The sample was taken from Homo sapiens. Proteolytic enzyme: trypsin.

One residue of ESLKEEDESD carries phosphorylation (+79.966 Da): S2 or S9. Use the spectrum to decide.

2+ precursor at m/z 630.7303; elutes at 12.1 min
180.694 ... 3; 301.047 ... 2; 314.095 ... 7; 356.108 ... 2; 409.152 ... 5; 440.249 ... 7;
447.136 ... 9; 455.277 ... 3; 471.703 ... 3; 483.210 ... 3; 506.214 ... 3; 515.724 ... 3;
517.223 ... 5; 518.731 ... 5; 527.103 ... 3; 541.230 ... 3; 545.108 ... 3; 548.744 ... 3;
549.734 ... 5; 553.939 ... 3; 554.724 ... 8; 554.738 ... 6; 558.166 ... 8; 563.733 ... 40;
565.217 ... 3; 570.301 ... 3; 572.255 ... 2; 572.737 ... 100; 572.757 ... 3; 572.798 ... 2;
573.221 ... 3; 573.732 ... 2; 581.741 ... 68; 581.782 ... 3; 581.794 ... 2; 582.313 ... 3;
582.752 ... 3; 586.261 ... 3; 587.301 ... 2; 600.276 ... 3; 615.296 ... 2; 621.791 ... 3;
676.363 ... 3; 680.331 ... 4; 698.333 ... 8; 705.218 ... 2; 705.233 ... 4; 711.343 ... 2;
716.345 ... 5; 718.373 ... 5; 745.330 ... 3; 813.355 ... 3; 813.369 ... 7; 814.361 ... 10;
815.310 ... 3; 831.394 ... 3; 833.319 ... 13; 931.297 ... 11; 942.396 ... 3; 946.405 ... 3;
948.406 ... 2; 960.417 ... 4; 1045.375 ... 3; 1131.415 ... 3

The modification is on S9: ESLKEEDES[+79.9663]D. What is seen for b6+ at 716.345, y7+ at 931.297 and b8+ at 960.417 fits S9 and does not fit S2.

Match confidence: firm
Matched peaks:
- y2+, 301.047
- b4-H2O+, 440.249
- y4-H3PO4+, 447.136
- b8-H2O++, 471.703
- y9-H3PO4++, 517.223
- y4-H2O+, 527.103
- y4+, 545.108
- prec-H3PO4++, 581.741
- b5+, 587.301
- b6-H2O+, 698.333
- y6-H3PO4+, 705.218
- b6+, 716.345
- b7-H2O+, 813.369
- b7-NH3+, 814.361
- y7-H3PO4+, 833.319
- y7+, 931.297
- b8-H2O+, 942.396
- y8-H3PO4+, 946.405
- b8+, 960.417
- y9+, 1131.415